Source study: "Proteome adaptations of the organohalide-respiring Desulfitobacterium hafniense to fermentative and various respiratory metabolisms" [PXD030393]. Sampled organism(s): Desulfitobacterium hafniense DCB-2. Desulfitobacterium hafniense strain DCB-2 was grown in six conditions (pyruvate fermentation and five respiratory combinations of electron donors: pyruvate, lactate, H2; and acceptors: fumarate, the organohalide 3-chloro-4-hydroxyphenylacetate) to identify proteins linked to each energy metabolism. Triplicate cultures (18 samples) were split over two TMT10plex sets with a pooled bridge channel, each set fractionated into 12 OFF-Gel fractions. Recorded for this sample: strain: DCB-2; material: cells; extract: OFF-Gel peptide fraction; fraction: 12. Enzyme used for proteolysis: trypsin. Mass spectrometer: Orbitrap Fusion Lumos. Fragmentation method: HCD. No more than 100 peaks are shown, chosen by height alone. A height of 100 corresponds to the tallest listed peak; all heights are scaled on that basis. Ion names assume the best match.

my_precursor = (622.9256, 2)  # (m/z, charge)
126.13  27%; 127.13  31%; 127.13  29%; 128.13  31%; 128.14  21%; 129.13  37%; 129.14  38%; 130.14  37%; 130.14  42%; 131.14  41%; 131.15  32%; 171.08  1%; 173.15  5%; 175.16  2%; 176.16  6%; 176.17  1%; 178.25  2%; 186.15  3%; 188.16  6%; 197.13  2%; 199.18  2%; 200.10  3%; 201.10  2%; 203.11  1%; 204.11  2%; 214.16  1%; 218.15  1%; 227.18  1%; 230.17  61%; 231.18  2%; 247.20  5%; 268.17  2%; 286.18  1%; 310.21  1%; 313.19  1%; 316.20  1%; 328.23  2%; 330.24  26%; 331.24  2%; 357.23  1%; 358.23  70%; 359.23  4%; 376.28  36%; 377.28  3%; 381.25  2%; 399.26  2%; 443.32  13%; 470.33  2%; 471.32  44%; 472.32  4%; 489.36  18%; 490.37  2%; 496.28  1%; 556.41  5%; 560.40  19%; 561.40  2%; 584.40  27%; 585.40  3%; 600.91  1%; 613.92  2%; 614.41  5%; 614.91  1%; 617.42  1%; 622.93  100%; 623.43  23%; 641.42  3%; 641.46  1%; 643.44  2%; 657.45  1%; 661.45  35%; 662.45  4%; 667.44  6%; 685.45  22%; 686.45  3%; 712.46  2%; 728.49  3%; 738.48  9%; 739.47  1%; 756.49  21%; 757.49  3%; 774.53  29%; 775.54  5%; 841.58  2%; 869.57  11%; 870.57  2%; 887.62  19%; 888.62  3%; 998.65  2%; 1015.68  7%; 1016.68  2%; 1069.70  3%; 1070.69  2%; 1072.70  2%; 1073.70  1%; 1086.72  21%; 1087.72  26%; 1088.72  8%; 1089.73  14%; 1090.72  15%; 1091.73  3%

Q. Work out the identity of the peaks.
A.
m/z 126.13: tag reporter
m/z 127.13: tag reporter
m/z 127.13: tag reporter
m/z 128.13: tag reporter
m/z 128.14: tag reporter
m/z 129.13: tag reporter
m/z 129.14: tag reporter
m/z 130.14: tag reporter
m/z 130.14: tag reporter
m/z 131.14: tag reporter
m/z 131.15: tag reporter
m/z 199.18: int. II-CO
m/z 227.18: int. II
m/z 230.17: cleaved tag
m/z 231.18: cleaved tag M+1
m/z 268.17: int. ITA-H2O
m/z 286.18: int. ITA
m/z 310.21: int. IIT-H2O
m/z 328.23: int. IIT
m/z 330.24: a1
m/z 331.24: a1 M+1
m/z 358.23: b1
m/z 359.23: b1 M+1
m/z 376.28: y1
m/z 377.28: y1 M+1
m/z 399.26: int. IITA
m/z 443.32: a2
m/z 471.32: b2
m/z 472.32: b2 M+1
m/z 489.36: y2
m/z 490.37: y2 M+1
m/z 556.41: a3
m/z 560.40: y3
m/z 561.40: y3 M+1
m/z 584.40: b3
m/z 585.40: b3 M+1
m/z 613.92: prec-H2O++
m/z 614.41: prec-NH3++
m/z 614.91: prec-NH3++ M+1
m/z 622.93: prec++
m/z 623.43: prec++ M+1
m/z 643.44: y4-H2O
m/z 657.45: a4
m/z 661.45: y4
m/z 662.45: y4 M+1
m/z 667.44: b4-H2O
m/z 685.45: b4
m/z 686.45: b4 M+1
m/z 728.49: a5
m/z 738.48: b5-H2O
m/z 756.49: b5
m/z 757.49: b5 M+1
m/z 774.53: y5
m/z 775.54: y5 M+1
m/z 841.58: a6
m/z 869.57: b6
m/z 870.57: b6 M+1
m/z 887.62: y6
m/z 888.62: y6 M+1

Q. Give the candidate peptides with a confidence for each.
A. {"(+229.16)-QIITAIK(+229.16)": "confident"}

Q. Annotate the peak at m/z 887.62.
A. m/z 887.62, ion y6, the last 6 residues (IITAIK), charge 1+.